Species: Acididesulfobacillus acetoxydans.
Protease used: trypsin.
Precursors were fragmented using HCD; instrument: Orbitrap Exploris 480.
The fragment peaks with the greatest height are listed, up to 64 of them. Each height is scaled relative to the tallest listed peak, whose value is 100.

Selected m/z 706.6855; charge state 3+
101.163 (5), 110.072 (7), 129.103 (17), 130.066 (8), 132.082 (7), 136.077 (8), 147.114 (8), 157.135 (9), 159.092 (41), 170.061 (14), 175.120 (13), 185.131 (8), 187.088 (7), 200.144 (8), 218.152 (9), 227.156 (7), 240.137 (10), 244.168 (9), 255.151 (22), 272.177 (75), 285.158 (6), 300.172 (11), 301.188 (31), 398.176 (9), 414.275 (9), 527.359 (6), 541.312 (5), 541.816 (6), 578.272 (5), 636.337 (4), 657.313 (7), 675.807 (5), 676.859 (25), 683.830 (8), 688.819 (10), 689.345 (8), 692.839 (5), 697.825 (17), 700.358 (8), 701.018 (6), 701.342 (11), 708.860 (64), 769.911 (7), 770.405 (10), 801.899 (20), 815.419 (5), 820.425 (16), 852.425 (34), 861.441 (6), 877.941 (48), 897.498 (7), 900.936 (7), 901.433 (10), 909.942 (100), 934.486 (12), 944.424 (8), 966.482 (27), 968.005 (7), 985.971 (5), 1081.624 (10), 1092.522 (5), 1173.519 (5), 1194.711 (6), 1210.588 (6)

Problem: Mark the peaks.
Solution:
mz,ion
175.12,y1 +R
636.34,y4 +WM[+15.9949]K
1092.52,y8
708.86,y11++ +PAR
801.90,y12++ +W
852.43,y13++ +T
909.94,y14++ +D
966.48,y15++ +I
300.17,b2 +WI
676.86,y11-CH4SO++
820.43,y13-CH4SO++
877.94,y14-CH4SO++
900.94,y14-H2O++
901.43,y14-NH3++
934.49,y15-CH4SO++
272.18,a2
159.09,Imm-W

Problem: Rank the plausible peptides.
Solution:
#1 WIDTWPARPTEEWM[+15.9949]KR	very high, 99%